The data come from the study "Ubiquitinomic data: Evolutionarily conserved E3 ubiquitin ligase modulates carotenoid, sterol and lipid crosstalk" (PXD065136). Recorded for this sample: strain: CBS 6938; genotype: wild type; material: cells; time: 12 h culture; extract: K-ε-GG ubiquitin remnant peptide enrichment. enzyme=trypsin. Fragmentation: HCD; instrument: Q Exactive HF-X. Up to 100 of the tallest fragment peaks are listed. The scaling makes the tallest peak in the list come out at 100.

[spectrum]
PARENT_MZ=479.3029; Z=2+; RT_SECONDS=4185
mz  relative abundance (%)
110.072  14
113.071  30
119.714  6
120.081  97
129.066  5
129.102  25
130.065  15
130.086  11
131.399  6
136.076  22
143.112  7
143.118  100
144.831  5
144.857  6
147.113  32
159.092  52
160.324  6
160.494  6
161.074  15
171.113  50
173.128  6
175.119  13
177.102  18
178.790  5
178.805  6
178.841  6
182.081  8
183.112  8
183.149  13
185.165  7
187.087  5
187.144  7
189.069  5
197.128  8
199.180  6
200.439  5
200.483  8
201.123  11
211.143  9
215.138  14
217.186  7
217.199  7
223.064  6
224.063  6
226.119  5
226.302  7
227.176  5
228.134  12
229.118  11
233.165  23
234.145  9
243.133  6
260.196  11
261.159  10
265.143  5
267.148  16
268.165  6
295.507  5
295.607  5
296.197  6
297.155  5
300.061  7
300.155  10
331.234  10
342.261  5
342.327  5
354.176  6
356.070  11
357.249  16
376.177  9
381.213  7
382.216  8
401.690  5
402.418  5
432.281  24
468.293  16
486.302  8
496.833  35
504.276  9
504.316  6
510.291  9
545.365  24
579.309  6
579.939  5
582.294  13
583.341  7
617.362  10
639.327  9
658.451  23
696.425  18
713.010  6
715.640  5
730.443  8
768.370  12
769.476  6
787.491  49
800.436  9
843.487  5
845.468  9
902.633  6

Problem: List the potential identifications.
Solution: AVEIITALK
Estimated confidence: 0.99

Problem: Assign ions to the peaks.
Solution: 143.118 = a2, 171.113 = b2, 787.491 = y7, 147.113 = y1, 129.102 = y1-H2O, 545.365 = y5, 432.281 = y4, 658.451 = y6, 130.086 = y1-NH3, 260.196 = y2, 300.155 = b3, 331.234 = y3, 769.476 = y7-H2O

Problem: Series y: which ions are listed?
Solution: y1, y2, y3, y4, y5, y6 and y7.